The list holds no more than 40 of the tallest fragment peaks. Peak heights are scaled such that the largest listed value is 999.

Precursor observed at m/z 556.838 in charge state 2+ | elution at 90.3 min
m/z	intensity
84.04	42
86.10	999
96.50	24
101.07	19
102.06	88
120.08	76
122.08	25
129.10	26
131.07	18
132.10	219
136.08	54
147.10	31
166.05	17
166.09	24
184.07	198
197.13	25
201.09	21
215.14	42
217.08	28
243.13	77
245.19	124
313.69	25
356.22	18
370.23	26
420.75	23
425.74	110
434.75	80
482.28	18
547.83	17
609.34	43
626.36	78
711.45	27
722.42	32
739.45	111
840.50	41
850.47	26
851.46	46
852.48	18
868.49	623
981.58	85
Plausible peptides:
- QERVLIEIL - very high, 99%
Mods: none
Elemental formula: C50H89N13O15
Intensity explained: 83%
From protein: Annexin A7 (ANXA7, P20073)
Measured neutral mass: 1111.661 Da
Order not shown by the fragments: Q1-L5
Peak labels: 84.04 [Imm-E-H2O]; 86.10 [Imm-L/I]; 101.07 [a1]; 102.06 [Imm-E]; 132.10 [y1]; 215.14 [internal-IE-CO]; 243.13 [internal-IE]; 245.19 [y2]; 313.69 [b5^2+]; 370.23 [b6^2+]; 425.74 [b7-H2O^2+]; 434.75 [b7^2+]; 482.28 [b8-H2O^2+]; 547.83 [precursor-H2O^2+]; 609.34 [b5-NH3]; 626.36 [b5]; 711.45 [a6]; 722.42 [b6-NH3]; 739.45 [b6]; 840.50 [a7]; 850.47 [b7-H2O]; 851.46 [b7-NH3]; 868.49 [b7]; 981.58 [b8]

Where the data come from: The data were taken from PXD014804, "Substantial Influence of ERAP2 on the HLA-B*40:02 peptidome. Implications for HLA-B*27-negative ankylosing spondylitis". Species sampled: Homo sapiens. Sample details: strain: HMy2.C1R transfected with HLA-B*40:02; material: B lymphoblastoid cells; extract: HLA class I-bound peptides (W6/32 immunoaffinity, acid elution). No protease was added before measurement. How were the spectra acquired? On Q Exactive, using HCD.